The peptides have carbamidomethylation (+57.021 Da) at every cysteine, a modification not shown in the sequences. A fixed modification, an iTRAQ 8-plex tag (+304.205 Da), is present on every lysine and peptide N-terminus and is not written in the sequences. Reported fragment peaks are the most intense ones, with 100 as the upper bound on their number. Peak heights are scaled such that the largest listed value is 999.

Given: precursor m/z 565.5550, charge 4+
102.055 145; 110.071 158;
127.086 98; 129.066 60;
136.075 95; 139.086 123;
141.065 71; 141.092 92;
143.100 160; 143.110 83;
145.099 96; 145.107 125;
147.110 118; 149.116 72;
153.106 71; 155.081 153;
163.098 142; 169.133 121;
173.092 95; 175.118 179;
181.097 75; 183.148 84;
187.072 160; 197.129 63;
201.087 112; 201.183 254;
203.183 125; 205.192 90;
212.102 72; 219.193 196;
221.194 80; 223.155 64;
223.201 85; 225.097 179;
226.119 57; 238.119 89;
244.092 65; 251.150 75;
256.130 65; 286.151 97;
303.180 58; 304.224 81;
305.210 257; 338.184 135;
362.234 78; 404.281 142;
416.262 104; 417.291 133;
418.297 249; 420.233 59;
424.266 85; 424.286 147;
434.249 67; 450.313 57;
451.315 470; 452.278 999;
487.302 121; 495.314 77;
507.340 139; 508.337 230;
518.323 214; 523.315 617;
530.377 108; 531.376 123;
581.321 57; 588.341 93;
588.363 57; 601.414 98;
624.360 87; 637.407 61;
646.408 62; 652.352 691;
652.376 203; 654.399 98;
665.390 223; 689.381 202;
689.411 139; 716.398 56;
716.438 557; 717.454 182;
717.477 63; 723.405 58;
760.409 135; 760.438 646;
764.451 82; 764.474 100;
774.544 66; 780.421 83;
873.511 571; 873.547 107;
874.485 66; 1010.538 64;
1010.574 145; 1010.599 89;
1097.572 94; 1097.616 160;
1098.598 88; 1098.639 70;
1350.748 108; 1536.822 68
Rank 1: FAEAGEGPVSHLATTALQR (0.99)
Mods: only the fixed ones
Elemental formula: C92[13C]7H159N28[15N]O31
Calculated monoisotopic mass: 2258.1962 Da
Matched intensity: 40%
Cleavages seen: 16 of 18
From protein: Microsomal triglyceride transfer protein large subunit (MTTP, A0ABI7ZNJ9)
Position in protein: 492-510
Neutral mass: 2258.191 Da
Order not fixed by the main ion series: G7-V9
Explained peaks:
m/z 102.055: imm E
m/z 110.071: imm H
m/z 175.118: y1
m/z 244.092: internal GEG
m/z 286.151: y2-NH3
m/z 303.180: y2
m/z 338.184: internal SHL
m/z 416.262: y3
m/z 424.286: a1
m/z 452.278: b1
m/z 487.302: y4
m/z 495.314: a2
m/z 523.315: b2
m/z 588.341: y5
m/z 624.360: a3
m/z 652.352: b3
m/z 689.381: y6
m/z 723.405: b4
m/z 760.409: y15-NH3++
m/z 760.438: y7
m/z 780.421: b5
m/z 873.511: y8
m/z 1010.574: y9
m/z 1097.616: y10
m/z 1350.748: y13
m/z 1536.822: y15

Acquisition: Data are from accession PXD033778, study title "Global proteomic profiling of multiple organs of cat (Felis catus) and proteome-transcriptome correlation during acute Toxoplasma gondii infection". The material is from Felis catus. Sample conditions: time: 7 days post-infection. Proteolytic enzyme: trypsin. MS instrument: TripleTOF 5600.